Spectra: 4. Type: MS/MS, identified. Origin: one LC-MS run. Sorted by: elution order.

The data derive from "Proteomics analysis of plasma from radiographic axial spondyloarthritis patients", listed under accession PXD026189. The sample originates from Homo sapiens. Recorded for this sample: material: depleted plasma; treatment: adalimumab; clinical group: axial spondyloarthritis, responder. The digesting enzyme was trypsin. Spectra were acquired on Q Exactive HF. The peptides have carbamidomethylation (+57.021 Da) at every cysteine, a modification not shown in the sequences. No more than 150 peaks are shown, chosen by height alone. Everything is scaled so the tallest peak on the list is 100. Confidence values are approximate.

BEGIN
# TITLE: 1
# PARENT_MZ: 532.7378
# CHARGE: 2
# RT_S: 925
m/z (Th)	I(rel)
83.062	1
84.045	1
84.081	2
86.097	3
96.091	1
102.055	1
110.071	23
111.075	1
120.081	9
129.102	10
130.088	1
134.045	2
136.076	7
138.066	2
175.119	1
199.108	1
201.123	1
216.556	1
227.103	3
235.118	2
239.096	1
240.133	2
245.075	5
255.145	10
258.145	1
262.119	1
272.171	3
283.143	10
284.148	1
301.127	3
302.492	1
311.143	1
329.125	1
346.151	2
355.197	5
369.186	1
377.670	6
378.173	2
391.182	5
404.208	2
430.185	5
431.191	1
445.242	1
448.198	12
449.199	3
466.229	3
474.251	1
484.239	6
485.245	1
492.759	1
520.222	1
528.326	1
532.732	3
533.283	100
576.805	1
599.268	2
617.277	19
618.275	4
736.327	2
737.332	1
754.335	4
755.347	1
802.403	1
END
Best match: FYHPEKED [firm, 99%]
Backbone bonds with an ion: 5 of 7
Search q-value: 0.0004
Precursor neutral mass: 1063.461 Da
Peptide ends: one end was not made by the enzyme
Annotated peaks:
134.045 y1
391.182 y3
520.222 y4
617.277 y5
754.335 y6
377.670 y6 2+
311.143 b2
448.198 b3
245.075 y2-H2O
599.268 y5-H2O
736.327 y6-H2O
430.185 b3-H2O
283.143 a2
199.108 PE-CO internal
227.103 PE internal
235.118 HP internal
240.133 EK-H2O internal
258.145 EK internal
301.127 YH internal
355.197 PEK internal
484.239 PEKE internal
84.045 imm. E-H2O
84.081 imm. K-NH3
102.055 imm. E
110.071 imm. H
120.081 imm. F
136.076 imm. Y
111.075 imm. H isotope
284.148 a2 isotope
378.173 y6 2+ isotope
431.191 b3-H2O isotope
449.199 b3 isotope
485.245 PEKE internal isotope
618.275 y5 isotope
737.332 y6-H2O isotope

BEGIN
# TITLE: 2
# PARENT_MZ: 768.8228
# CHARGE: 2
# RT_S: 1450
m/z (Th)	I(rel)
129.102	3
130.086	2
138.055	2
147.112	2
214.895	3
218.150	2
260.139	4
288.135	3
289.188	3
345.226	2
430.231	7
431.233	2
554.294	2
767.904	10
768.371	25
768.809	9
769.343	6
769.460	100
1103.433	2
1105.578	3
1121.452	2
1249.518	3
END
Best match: TWQDCEYKDAAK with a sodium ion in place of a proton (+21.982 Da) (unlocalised) [good, 90%]
Precursor neutral mass: 1535.631 Da
Annotated peaks:
147.112 y1
218.150 y2
289.188 y3
554.294 y5
1121.452 y9
1249.518 y10
288.135 b2
129.102 y1-H2O
130.086 y1-NH3
1103.433 y9-H2O
260.139 a2

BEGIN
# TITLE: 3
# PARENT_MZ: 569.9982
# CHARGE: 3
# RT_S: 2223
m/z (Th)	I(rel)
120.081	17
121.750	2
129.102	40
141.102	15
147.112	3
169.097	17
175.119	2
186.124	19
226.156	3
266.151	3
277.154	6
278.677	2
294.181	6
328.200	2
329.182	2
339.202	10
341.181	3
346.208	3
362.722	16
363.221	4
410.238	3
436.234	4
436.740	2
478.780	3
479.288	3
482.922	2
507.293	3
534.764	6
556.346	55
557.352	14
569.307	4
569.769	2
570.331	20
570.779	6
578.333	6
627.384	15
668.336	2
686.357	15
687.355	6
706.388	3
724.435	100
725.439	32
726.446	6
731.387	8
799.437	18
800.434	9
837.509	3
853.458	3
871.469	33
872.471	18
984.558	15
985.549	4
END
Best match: GKPKDPTFIPAPIQAK [good, 90%]
Backbone bonds with an ion: 7 of 15
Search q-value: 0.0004
Precursor neutral mass: 1706.973 Da
Peptide ends: one end was not made by the enzyme
Annotated peaks:
147.112 y1
346.208 y3
556.346 y5
278.677 y5 2+
627.384 y6
724.435 y7
362.722 y7 2+
837.509 y8
186.124 b2
871.469 b8
436.234 b8 2+
984.558 b9
129.102 y1-H2O
328.200 y3-H2O
329.182 y3-NH3
169.097 b2-NH3
266.151 b3-NH3
706.388 b7-H2O
853.458 b8-H2O
226.156 KP internal
339.202 PIQ internal
341.181 PKD internal
410.238 APIQ internal
507.293 PAPIQ internal
578.333 PAPIQA internal
120.081 imm. F
363.221 y7 2+ isotope
436.740 b8 2+ isotope
557.352 y5 isotope
725.439 y7 isotope
726.446 y7 2nd isotope
872.471 b8 isotope

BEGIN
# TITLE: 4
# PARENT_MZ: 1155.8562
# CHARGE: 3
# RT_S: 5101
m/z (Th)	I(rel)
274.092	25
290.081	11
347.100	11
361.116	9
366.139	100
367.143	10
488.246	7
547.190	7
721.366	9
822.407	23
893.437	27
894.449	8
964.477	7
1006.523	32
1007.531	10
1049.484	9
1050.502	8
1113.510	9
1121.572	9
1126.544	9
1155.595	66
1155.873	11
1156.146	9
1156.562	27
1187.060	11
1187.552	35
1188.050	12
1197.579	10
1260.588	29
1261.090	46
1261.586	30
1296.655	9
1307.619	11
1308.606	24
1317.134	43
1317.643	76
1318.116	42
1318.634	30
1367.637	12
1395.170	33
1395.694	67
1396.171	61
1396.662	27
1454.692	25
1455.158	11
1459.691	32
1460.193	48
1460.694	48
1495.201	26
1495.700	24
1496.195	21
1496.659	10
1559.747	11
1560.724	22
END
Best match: GECQ(+0.98)AEGVLFFQGDREWFWDLATGTMKER isolated at M+1 [good, 90%]
Backbone bonds with an ion: 16 of 28
Precursor neutral mass: 3464.547 Da (M+1 peak)
Annotated peaks:
721.366 y6
822.407 y7
893.437 y8
1006.523 y9
1121.572 y10
1307.619 y11
1454.692 y12
1049.484 y17 2+
1113.510 y18 2+
1187.060 y19 2+
1260.588 y20 2+
1317.134 y21 2+
1395.170 y23 2+
1459.691 y24 2+
1495.201 y25 2+
1559.747 y26 2+
347.100 b3
547.190 b5
1308.606 y21-NH3 2+
290.081 EC internal
361.116 CQ(+0.98)A internal
894.449 y8 isotope
1007.531 y9 isotope
1187.552 y19 2+ isotope
1188.050 y19 2+ 2nd isotope
1261.090 y20 2+ isotope
1261.586 y20 2+ 2nd isotope
1317.643 y21 2+ isotope
1460.193 y24 2+ isotope
1460.694 y24 2+ 2nd isotope
1495.700 y25 2+ isotope
1496.195 y25 2+ 2nd isotope